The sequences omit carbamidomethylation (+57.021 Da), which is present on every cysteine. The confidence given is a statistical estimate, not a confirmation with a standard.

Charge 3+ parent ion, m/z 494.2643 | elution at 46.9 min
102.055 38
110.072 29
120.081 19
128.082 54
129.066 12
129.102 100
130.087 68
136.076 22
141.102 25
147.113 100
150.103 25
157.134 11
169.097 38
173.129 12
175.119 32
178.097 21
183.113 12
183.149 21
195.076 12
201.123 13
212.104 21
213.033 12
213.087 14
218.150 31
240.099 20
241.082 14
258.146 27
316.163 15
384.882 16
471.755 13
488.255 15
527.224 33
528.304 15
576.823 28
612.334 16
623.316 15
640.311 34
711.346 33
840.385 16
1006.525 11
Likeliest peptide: QEAPILRPDNEAK, 0.99
Mods: none
Precursor mass error: +2.0 ppm
Share of listed intensity explained: 44%
Protein match: PIPK domain-containing protein (ppk-1, O01759)
Species: Caenorhabditis elegans
Observed mass: 1479.771 Da
Assigned peaks:
mz,ion
102.055,imm. E
129.102,y1-H2O
130.087,y1-NH3
147.113,y1
201.123,y2-NH3
218.150,y2
240.099,b2-H2O
241.082,b2-NH3
384.882,y10 3+
471.755,y8 2+
488.255,prec-H2O 3+
576.823,y10 2+
623.316,b11-H2O 2+

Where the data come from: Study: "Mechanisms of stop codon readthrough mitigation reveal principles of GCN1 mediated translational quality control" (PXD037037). The study's record names Caenorhabditis elegans and Homo sapiens. Protein digestion was performed with trypsin. Peptides were fragmented with HCD and the spectra were recorded on Q Exactive HF.